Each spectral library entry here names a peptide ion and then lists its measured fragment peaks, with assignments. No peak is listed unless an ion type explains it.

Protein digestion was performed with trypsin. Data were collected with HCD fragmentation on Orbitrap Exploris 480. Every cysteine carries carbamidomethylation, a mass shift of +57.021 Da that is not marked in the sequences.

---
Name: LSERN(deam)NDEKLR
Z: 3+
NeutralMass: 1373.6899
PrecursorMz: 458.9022
mzs: [112.087,157.108,173.128,175.119,189.086,200.139,201.123,208.652,217.082,230.077,264.169,271.176,273.174,288.203,330.688,373.183,387.707,416.297,421.209,453.232,453.563,486.265,488.209,514.760,523.271,527.330,545.339,578.792,587.794,601.293,622.306,622.799,631.310,660.371,715.338,774.410,830.362,871.423,889.435,959.408]
intensities: [4.6,2.5,6.6,29.1,2.2,2.9,3.4,2.2,3.1,2.2,18.8,1.9,5.4,13.6,2.0,3.5,2.6,16.1,5.1,3.0,4.8,2.3,11.2,3.4,5.3,3.6,11.3,2.6,14.5,7.7,8.2,22.6,100.0,6.2,2.3,11.0,16.6,2.8,4.3,2.3]
label: ["Imm-R-NH3","y1-H2O+","a2+","y1+","internal-SE-CO","y3-NH3++","b2+","y3++","internal-SE","internal-N(deam)N","y4-H2O++","y2-NH3+","y4++","y2+","y5++","internal-SER","y6++","y3+","y10+++","precursor-NH3+++","precursor-NH3+++ isotope","b4+","internal-SERN(deam)","y8-NH3++","y8++","y4-H2O+","y4+","y9-H2O++","y9++","b5+","y10-H2O++","y10-NH3++","y10++","y5+","b6+","y6+","b7+","y7-H2O+","y7+","b8+"]
Chance of being right: 0.99